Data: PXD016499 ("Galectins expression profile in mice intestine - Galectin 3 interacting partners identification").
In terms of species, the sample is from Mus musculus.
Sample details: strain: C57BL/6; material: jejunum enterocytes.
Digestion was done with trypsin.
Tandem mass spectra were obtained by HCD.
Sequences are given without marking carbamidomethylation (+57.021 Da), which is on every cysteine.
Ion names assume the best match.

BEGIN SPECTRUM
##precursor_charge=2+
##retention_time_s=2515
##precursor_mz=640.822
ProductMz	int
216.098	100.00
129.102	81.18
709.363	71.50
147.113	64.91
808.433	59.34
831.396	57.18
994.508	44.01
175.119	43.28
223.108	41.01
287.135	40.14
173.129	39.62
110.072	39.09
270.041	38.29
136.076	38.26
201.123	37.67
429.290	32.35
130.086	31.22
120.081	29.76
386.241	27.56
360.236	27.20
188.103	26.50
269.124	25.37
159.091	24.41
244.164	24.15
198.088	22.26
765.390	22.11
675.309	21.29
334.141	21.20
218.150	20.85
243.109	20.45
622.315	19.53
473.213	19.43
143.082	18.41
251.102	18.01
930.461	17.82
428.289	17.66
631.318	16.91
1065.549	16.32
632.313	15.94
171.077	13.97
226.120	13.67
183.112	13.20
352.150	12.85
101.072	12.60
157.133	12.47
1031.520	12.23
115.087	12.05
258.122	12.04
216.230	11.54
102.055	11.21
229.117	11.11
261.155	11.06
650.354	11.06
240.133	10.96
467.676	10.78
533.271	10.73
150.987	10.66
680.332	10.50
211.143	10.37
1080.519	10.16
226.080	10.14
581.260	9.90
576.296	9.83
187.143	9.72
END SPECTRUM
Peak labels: y1 (147.113); y3 (360.236); y6 (709.363); y7 (808.433); y8 (994.508); y9 (1065.549); b2 (216.098); b3 (287.135); b4 (473.213); y1-H2O (129.102); y1-NH3 (130.086); b2-H2O (198.088); b3-H2O (269.124); a2 (188.103); precursor-NH3^2 (632.313); imm F (120.081); imm W (159.091)
Match: NTAWVSFDGRK
Est. probability: 99%
Modified residues: none; Elemental formula: C57H85N17O17; Calculated monoisotopic mass: 1279.6309 Da; Explained intensity: 43%; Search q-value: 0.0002; Source protein: NAD kinase (Nadk, P58058); Location: 372-382; Observed mass: 1279.629 Da